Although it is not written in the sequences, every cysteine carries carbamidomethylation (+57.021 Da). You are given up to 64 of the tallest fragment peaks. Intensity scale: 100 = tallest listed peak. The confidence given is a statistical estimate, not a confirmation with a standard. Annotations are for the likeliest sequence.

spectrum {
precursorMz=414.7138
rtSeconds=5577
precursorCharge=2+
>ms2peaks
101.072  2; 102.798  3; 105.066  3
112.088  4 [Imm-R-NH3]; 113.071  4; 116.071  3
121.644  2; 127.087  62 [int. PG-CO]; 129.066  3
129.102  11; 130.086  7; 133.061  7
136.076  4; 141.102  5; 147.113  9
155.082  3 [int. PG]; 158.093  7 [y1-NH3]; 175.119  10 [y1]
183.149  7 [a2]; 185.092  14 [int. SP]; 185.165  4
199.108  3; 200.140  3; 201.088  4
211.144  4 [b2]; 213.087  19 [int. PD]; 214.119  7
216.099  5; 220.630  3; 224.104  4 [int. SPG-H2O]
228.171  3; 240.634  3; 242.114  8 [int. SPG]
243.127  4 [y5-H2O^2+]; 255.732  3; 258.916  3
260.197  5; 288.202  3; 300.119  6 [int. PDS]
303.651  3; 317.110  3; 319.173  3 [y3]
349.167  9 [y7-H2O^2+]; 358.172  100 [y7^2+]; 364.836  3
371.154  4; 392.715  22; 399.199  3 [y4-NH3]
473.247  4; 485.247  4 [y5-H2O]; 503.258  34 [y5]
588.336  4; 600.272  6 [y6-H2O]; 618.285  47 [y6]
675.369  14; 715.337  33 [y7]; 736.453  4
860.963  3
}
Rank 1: IPDSPGSR 0.99
Modified residues: none; Molecular formula: C34H57N11O13; Calculated monoisotopic mass: 827.4137 Da; Intensity explained: 69%; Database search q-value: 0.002; Precursor neutral mass: 827.413 Da; Residues the ladder does not order: S4-P5, G6-S7

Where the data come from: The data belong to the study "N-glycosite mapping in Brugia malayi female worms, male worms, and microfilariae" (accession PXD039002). The specimen is from Brugia malayi. The sample: material: whole worms; time: adult male; treatment: PNGase F deglycosylation in 18O water; extract: total tryptic peptides (no enrichment). Proteins were subjected to digestion with trypsin. Instrument for these spectra: Q Exactive.